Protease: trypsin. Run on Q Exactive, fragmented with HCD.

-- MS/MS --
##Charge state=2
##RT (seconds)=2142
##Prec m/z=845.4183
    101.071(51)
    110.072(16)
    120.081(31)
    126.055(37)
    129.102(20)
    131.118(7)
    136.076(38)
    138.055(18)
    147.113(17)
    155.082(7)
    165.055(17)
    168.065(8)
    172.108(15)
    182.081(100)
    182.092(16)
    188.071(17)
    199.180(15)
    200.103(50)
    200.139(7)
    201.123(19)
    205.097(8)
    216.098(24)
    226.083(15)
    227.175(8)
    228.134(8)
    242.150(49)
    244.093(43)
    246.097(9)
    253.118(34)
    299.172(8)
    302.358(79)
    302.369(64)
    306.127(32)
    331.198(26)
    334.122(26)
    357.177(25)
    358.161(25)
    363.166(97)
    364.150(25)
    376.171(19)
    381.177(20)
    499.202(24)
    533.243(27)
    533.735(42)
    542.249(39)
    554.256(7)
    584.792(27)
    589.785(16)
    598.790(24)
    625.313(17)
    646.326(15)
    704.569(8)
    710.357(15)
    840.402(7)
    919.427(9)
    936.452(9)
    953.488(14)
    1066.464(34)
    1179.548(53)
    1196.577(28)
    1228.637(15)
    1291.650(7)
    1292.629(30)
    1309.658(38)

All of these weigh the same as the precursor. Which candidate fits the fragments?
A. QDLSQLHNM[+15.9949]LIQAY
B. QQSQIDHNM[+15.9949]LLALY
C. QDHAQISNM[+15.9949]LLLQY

Option A, QDLSQLHNM[+15.9949]LIQAY. Matching the b and y ions to the spectrum gives 10 for A, 1 for B and 3 for C.

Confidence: 99%
Fragment ions: 101.071 a1; 110.072 immonium H; 136.076 immonium Y; 172.108 internal QA-CO; 182.081 y1; 199.180 internal LI-CO; 200.103 internal QA; 201.123 internal LS; 216.098 a2; 226.083 b2-H2O; 227.175 internal LI; 242.150 internal QL; 244.093 b2; 253.118 y2; 357.177 b3; 363.166 y3-H2O; 364.150 y3-NH3; 381.177 y3; 533.243 b9-H2O 2+; 533.735 b9-NH3 2+; 542.249 b9 2+; 554.256 b5-H2O; 589.785 b10-H2O 2+; 598.790 b10 2+; 646.326 b11-H2O 2+; 710.357 b12-H2O 2+; 919.427 b8-NH3; 936.452 b8; 1066.464 b9-NH3; 1179.548 b10-NH3; 1196.577 b10; 1291.650 b11-H2O; 1292.629 b11-NH3; 1309.658 b11